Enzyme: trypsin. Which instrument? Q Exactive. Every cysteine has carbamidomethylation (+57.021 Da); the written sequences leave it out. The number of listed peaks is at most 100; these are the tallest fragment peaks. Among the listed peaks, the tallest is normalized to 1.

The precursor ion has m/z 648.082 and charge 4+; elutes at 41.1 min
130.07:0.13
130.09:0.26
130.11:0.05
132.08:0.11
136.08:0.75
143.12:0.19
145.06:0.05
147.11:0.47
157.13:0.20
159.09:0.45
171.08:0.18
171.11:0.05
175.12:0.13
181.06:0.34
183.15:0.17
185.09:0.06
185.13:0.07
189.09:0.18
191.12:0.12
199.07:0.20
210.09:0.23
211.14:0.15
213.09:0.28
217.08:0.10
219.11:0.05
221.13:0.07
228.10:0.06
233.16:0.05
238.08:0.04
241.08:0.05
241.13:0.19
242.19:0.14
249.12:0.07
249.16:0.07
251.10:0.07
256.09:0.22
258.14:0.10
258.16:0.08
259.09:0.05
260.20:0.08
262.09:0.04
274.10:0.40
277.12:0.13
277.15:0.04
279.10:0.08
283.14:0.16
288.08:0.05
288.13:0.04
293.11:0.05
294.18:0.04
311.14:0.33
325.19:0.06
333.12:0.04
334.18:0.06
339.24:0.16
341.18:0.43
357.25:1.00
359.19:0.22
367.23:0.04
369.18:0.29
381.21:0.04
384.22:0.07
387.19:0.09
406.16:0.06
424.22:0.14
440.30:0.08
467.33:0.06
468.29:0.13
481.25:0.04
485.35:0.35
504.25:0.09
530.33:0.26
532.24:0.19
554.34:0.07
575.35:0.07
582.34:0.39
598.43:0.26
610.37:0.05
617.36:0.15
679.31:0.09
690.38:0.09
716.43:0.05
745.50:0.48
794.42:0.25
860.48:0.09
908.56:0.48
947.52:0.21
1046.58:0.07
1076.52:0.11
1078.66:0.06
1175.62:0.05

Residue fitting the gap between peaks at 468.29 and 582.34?
That is a gap of 114.05, so it matches asparagine (N) (residue mass 114.04).

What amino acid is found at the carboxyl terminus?
Lysine (K).

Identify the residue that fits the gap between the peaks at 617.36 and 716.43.
The two peaks differ by 99.07; this matches valine (V), residue mass 99.07.

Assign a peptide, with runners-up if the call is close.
{"TRPINPDWGTFEEVSGSVSPGTKK": "99%"}

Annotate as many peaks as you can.
147.11,y1
530.33,y5
617.36,y6
716.43,y7
860.48,y9
947.52,y10
1046.58,y11
1175.62,y12
258.16,b2
468.29,b4
582.34,b5
794.42,b7
130.09,y1-NH3
241.13,b2-NH3
440.30,a4
554.34,a5
325.19,internal-PIN
341.18,internal-VSPG
384.22,internal-PGTK
406.16,internal-FEE
159.09,immonium W

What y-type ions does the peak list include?
y1, y5, y6, y7, y9, y10, y11 and y12.